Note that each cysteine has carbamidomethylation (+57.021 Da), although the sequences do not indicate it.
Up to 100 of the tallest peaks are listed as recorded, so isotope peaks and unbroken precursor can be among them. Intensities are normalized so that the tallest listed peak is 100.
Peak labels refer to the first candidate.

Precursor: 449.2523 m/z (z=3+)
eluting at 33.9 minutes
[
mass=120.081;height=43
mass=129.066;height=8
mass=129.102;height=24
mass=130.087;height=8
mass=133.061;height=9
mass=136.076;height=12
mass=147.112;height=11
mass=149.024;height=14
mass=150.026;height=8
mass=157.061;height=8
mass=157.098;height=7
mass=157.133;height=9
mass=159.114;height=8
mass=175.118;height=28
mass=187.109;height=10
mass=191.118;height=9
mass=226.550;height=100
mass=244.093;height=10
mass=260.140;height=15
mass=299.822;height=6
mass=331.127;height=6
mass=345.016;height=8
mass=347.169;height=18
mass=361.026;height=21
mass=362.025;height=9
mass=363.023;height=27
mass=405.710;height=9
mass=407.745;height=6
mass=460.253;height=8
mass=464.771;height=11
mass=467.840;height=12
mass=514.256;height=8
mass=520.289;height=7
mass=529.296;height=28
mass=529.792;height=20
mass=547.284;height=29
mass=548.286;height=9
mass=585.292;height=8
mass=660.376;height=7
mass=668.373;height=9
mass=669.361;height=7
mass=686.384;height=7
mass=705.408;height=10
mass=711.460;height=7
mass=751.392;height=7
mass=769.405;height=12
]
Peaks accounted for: y1 +R at 175.12; y3 +GD at 347.17; y4 +L at 460.25; y5 +S at 547.28; y6 +L at 660.38; b7 at 686.38; b7-H2O at 668.37; b7-NH3 at 669.36; b11-NH3++ at 520.29; y5 M+1 at 548.29
Best candidate: SKTQGIALSLGDR (prob. 90%)
Modifications: none | Molecular formula: C56H100N18O20 | Precursor error: -0.8 ppm | Backbone bonds with an ion: 5 of 12 | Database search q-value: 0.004

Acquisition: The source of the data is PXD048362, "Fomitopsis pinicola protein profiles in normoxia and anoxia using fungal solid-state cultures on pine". This one is from Fomitopsis pinicola. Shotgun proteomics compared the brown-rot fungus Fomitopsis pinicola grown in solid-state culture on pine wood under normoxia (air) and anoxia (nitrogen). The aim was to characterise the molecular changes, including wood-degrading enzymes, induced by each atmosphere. The protein sample was treated with trypsin for digestion. Measured on Orbitrap Exploris 480.